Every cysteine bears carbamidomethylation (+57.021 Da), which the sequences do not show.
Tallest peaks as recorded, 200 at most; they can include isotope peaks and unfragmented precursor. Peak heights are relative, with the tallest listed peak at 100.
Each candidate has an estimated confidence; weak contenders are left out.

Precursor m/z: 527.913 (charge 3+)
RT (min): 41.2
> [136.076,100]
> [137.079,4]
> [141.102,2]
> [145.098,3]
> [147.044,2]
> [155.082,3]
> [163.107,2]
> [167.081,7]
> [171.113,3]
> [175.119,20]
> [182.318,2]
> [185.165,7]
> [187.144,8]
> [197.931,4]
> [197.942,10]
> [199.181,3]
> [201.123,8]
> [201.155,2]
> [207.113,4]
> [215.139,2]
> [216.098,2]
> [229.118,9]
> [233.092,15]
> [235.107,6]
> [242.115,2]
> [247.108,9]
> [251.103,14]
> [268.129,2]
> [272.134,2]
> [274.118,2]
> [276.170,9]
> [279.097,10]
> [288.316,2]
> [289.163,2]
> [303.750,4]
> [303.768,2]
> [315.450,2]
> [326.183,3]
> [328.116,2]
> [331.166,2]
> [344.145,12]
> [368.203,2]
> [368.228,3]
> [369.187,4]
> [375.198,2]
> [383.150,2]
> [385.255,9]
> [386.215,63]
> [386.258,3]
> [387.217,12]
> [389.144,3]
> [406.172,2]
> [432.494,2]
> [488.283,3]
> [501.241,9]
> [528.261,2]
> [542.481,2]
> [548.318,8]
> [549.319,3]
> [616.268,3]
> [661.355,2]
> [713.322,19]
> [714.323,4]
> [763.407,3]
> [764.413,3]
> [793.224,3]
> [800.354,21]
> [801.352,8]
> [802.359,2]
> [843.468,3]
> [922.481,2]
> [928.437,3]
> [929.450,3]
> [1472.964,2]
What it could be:
#1 YDLDFKSPDDPNR (99%)
Mods: none | Theoretical neutral mass: 1580.7107 Da | Share of listed intensity explained: 65% | Cleavages seen: 8 of 12 | Neutral mass: 1580.717 Da
Interpreted peaks: [(136.076, "Imm-Y"), (137.079, "Imm-Y 13C"), (175.119, "y1"), (201.123, "internal DL-CO"), (229.118, "internal DL"), (251.103, "a2"), (272.134, "y2-NH3"), (276.170, "internal FK"), (279.097, "b2"), (289.163, "y2"), (328.116, "internal PDD"), (344.145, "internal DLD"), (368.203, "y3-H2O"), (369.187, "y3-NH3"), (386.215, "y3"), (387.217, "y3 13C"), (501.241, "y4"), (616.268, "y5"), (713.322, "y6"), (714.323, "y6 13C"), (800.354, "y7"), (801.352, "y7 13C"), (802.359, "y7 13C2")]
Likely also present: QYNVGPSASQYPLR [z=3] - y3 385.255, b3 406.172, y4 548.318, y6 763.407

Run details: This one is from Equus caballus. Conditions of this sample: material: dental pulp of cheek tooth; extract: guanidine hydrochloride extract. Proteolysis: trypsin. Which instrument? Q Exactive HF.